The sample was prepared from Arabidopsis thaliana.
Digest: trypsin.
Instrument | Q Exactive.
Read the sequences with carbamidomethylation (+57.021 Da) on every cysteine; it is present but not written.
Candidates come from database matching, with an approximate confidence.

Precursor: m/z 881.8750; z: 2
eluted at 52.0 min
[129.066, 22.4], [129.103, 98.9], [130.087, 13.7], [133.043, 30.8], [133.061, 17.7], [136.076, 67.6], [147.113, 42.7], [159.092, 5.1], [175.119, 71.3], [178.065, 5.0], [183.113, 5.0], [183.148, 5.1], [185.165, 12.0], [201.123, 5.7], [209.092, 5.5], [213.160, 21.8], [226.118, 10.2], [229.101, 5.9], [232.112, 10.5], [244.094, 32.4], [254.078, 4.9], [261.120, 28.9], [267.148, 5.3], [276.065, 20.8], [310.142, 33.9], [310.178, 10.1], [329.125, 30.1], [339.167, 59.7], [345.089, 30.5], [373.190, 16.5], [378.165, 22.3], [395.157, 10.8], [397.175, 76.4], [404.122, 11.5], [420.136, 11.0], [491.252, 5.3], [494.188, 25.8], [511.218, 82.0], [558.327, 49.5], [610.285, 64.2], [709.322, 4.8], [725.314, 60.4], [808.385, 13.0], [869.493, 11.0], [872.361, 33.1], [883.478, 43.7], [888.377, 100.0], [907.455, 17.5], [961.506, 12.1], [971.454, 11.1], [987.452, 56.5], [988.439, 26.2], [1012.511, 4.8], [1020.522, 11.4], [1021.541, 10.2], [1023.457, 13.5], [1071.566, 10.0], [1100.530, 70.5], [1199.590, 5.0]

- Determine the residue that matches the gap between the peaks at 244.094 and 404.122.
  Spacing 160.028 -> cysteine (C) with carbamidomethylation, residue mass 160.031.

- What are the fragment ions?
  888.377 -> y7+, 129.103 -> y1-H2O+, 511.218 -> y4+, 397.175 -> y3+, 1100.530 -> y9+, 136.076 -> Y immonium, 610.285 -> y5+, 725.314 -> y6+, 987.452 -> y8+, 147.113 -> y1+, 310.142 -> y2+, 244.094 -> b3+, 133.043 -> C(cam) immonium, 494.188 -> y4-NH3+, 129.066 -> b2+, 378.165 -> int VYD, 213.160 -> int VL, 276.065 -> int DC, 373.190 -> int CVL, 130.087 -> y1-NH3+, 185.165 -> int VL-CO, 404.122 -> b4+, 420.136 -> int CCV, 491.252 -> int LVYD, 1199.590 -> y10+

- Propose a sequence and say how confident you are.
  GADCCVLVYDVNSM[Dioxidation]K
Estimated confidence: 0.90
Also possible: none

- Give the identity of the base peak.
  That peak, m/z 888.377, is y7+: the last 7 residues (YDVNSMK), charge 1+.

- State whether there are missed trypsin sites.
  It has none.

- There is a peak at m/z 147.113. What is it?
  mz=147.113; ion=y1+; description=the last residue (K), charge 1+

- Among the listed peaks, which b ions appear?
  b2, b3 and b4.